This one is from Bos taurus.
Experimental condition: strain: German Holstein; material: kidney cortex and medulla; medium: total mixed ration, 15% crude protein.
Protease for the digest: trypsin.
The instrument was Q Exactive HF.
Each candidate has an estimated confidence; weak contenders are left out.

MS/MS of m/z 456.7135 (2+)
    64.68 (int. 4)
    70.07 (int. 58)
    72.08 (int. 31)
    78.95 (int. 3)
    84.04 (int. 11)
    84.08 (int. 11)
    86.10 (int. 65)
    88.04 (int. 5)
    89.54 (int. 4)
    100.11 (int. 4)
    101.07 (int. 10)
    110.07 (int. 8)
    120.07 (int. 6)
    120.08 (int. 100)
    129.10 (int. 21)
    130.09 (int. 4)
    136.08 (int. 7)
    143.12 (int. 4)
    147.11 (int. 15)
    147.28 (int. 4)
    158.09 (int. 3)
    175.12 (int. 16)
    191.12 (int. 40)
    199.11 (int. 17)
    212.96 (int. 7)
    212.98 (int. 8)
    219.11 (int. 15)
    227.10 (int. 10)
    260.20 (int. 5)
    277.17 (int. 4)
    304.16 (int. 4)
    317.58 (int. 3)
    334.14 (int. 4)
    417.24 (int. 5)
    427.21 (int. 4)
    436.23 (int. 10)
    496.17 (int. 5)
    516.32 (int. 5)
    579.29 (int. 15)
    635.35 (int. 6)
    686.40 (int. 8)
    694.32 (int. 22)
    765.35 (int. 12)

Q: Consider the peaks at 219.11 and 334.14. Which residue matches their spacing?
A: The step is 115.03; aspartate (D) has residue mass 115.03 and matches it.

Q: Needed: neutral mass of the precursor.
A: Subtract 1.00728 from the m/z and multiply the result by 2: 911.412 Da.

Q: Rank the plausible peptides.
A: FADE(+14.02)FNR - 90%

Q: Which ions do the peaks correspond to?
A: 120.08 F immonium, 191.12 a2+, 694.32 y5+, 175.12 y1+, 219.11 b2+, 579.29 y4+, 765.35 y6+, 436.23 y3+, 88.04 D immonium, 334.14 b3+, 158.09 y1-NH3+

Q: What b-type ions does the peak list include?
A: b2 and b3.

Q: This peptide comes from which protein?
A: Biphenyl hydrolase like (BPHL, F1MFG7), residues 290 to 296.

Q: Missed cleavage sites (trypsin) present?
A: Missed sites: 0.